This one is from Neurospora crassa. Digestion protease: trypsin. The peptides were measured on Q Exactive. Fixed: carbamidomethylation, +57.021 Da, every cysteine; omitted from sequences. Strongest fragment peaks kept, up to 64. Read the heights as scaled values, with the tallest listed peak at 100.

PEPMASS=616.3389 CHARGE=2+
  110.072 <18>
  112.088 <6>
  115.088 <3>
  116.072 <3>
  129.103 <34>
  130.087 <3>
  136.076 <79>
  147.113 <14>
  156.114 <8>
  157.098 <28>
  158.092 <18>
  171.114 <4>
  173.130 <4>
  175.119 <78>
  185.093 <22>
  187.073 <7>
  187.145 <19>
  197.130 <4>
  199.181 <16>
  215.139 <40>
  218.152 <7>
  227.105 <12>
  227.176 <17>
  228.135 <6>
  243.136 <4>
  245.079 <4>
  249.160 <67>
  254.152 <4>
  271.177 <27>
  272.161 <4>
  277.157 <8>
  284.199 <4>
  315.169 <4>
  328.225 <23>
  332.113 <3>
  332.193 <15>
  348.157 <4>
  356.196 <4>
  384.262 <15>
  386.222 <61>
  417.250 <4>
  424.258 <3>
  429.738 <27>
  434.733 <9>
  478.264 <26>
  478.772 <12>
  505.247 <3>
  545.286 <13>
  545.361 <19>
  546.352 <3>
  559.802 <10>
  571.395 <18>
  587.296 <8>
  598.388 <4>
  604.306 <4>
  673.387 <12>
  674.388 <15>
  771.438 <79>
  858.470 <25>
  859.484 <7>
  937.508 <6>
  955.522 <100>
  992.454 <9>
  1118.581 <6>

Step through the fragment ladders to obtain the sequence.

The neutral mass of the precursor (m/z 616.3389, 2+) is 1230.663 Da.

From the C-terminus, the y series, with water plus one proton (19.018) as its origin:
y1 175.119: +156.101 = R
y3 417.250: +242.131 = tentatively E + L/I, or K + N, order unknown
y5 674.388: +257.138 = tentatively E + K, or R + T, order unknown
y6 771.438: +97.050 = P
y7 858.470: +87.032 = S
y8 955.522: +97.052 = P
y9 1118.581: +163.059 = Y
Remaining mass between the last y ion and MH+: 113.09 = L/I

Sequence with mass gaps: LYPSP<gap 257.138><gap 242.131>R. Leu and Ile weigh the same, so both are written L.

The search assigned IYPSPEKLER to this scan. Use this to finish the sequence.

- EK: calculated 257.138, observed 257.138
- LE: calculated 242.127, observed 242.131
Peptide mass: 1230.661 Da (calculated).

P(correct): 99%
Peak labels: 112.088 [imm(R-17)], 136.076 [imm(Y)], 157.098 [int(PS-28)], 158.092 [y1-17], 175.119 [y1], 185.093 [int(PS)], 215.139 [int(LE-28)], 227.105 [int(PE)], 243.136 [int(LE)], 249.160 [a2], 277.157 [b2], 348.157 [int(YPS)], 356.196 [b3-18], 386.222 [y6^2], 417.250 [y3], 429.738 [y7^2], 478.264 [y8^2], 559.802 [y9^2], 674.388 [y5], 771.438 [y6], 858.470 [y7], 937.508 [y8-18], 955.522 [y8], 1118.581 [y9]